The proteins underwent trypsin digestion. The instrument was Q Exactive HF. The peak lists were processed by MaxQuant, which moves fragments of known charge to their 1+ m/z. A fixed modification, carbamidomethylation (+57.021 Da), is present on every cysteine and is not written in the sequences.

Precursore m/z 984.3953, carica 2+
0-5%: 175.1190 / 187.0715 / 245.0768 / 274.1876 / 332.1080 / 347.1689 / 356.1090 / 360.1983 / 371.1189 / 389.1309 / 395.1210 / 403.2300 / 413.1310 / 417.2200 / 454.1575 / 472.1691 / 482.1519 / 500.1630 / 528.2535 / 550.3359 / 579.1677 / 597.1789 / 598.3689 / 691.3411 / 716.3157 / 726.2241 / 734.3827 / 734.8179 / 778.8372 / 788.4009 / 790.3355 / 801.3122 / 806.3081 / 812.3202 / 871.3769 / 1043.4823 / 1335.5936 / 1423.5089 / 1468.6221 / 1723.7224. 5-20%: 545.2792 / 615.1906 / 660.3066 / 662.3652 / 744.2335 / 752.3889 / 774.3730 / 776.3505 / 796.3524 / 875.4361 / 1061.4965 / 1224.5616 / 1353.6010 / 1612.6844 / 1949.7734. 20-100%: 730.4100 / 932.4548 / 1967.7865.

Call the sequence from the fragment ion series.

For precursor m/z 984.3953 and charge 2+: neutral mass 1966.776 Da.

y series (read from the C-terminus; start 19.018, water plus a proton):
y1 175.1190: +156.1012 = R
y3 360.1983: +185.0793 = maybe A + N, or G + Q; order not shown
y4 417.2200: +57.0217 = G
y5 545.2792: +128.0592 = Q
y6 660.3066: +115.0274 = D
y7 788.4009: +128.0943 = K
y8 875.4361: +87.0352 = S
y9 932.4548: +57.0187 = G
y10 1061.4965: +129.0417 = E
y11 1224.5616: +163.0651 = Y
y12 1353.6010: +129.0394 = E
y13 1468.6221: +115.0211 = D
y15 1612.6844: +144.0623 = maybe G + S; order not shown
Final y -> MH+: 355.10 = a stretch that the mass alone does not identify

Beginning at a proton (1.007), read the b ions from the N-terminus:
b? 356.1090: +355.1017 = a stretch that the mass alone does not identify
b? 413.1310: +57.0220 = G
b? 500.1630: +87.0320 = S
b? 615.1906: +115.0276 = D
b? 744.2335: +129.0429 = E
b? 1423.5089: +679.2754 = a stretch that the mass alone does not identify

Together the steps give <355.1017>GSDEYEGSKDQG<185.0793>R, with each open stretch written as its mass.

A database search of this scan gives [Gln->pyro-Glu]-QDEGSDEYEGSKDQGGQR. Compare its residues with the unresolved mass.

[Gln->pyro-Glu]-QDE accounts for the 355.1017 gap (calc. 355.102).
GQ accounts for the 185.0793 gap (calc. 185.080).
Whole peptide: calculated 1966.778 Da, measured 1966.776.

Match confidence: almost certain
Peak assignments:
ion	m/z
y1	175.1190
int EG	187.0715
int DE	245.0768
int SDE	332.1080
b3	356.1090
y3	360.1983
int DEGS	389.1309
b4-H2O	395.1210
b4	413.1310
y4	417.2200
a5	472.1691
b5-H2O	482.1519
b5	500.1630
y5-NH3	528.2535
y5	545.2792
b6-H2O	597.1789
b6	615.1906
y6	660.3066
b7-H2O	726.2241
y13^2	734.8179
b7	744.2335
y7	788.4009
y8	875.4361
y9	932.4548
y10-H2O	1043.4823
y10	1061.4965
y11	1224.5616
y12-H2O	1335.5936
y12	1353.6010
b13	1423.5089
y13	1468.6221
y15	1612.6844
y16-H2O	1723.7224
parent	1967.7865